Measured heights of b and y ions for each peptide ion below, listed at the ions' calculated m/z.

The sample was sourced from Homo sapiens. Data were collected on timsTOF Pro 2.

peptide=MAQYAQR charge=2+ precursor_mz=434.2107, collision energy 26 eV
374.215 (1.00) [y3]
537.278 (0.79) [y4]
665.337 (0.71) [y5]
736.374 (0.56) [y6]
331.143 (0.50) [b3]
303.178 (0.20) [y2]

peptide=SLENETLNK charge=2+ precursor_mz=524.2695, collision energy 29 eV
718.373 (1.00) [y6]
847.416 (0.93) [y7]
475.287 (0.55) [y4]
261.156 (0.45) [y2]
444.209 (0.36) [b4]
787.383 (0.33) [b7]
604.330 (0.30) [y5]
374.240 (0.26) [y3]
960.500 (0.17) [y8]
330.166 (0.09) [b3]

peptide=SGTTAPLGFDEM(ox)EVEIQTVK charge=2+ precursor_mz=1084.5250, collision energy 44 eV
418.193 (1.00) [b5]
685.352 (0.62) [b8]
628.330 (0.54) [b7]
588.372 (0.45) [y5]
1336.630 (0.35) [y11]
945.525 (0.31) [y8]
347.229 (0.18) [y3]
832.420 (0.13) [b9]